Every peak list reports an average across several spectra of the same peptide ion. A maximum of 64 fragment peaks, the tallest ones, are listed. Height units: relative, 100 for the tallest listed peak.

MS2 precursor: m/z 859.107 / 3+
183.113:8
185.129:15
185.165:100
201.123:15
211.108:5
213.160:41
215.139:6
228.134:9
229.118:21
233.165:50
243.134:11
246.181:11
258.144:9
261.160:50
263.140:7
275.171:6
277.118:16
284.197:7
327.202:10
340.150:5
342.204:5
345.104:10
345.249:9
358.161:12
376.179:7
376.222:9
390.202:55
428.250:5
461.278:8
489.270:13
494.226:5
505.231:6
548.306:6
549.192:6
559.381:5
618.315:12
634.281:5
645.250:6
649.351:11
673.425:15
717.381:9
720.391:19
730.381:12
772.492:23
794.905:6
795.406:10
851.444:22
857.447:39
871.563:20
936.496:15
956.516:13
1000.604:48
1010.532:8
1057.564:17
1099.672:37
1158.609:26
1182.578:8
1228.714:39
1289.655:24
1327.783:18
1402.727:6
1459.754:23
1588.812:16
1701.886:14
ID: VINDNF(+0.98)GIIEGLMTTVHATTATQK
Confidence in the match: 99%
Other possibilities: nothing close
PTMs: deamidation on F6
Chemical formula: C112H183N29O38S
Calculated mass: 2574.3000 Da
Backbone bonds with an ion: 18 of 23
Protein: Glyceraldehyde-3-phosphate dehydrogenase A (gapA, P0A9B2)
Protein positions: 161-184
Peaks accounted for:
275.171 y2 +QK
376.222 y3 +T
548.306 y5 +TA
649.351 y6 +T
720.391 y7 +A
857.447 y8 +H
956.516 y9 +V
1057.564 y10 +T
1158.609 y11 +T
1289.655 y12 +M
1402.727 y13 +L
1459.754 y14 +G
730.381 y14^2
1588.812 y15 +E
794.905 y15^2
1701.886 y16 +I
851.444 y16^2
936.496 y18^2 +GI
1010.532 y19^2 +F(+0.98)
213.160 b2 +VI
327.202 b3 +N
258.144 y2-NH3
185.165 a2
183.113 int TV-H2O
201.123 int TV
215.139 int IE-CO
228.134 int IN
243.134 int IE
284.197 int GII
795.406 y15^2+i

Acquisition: The sample derives from Escherichia coli. Fragmentation method: HCD.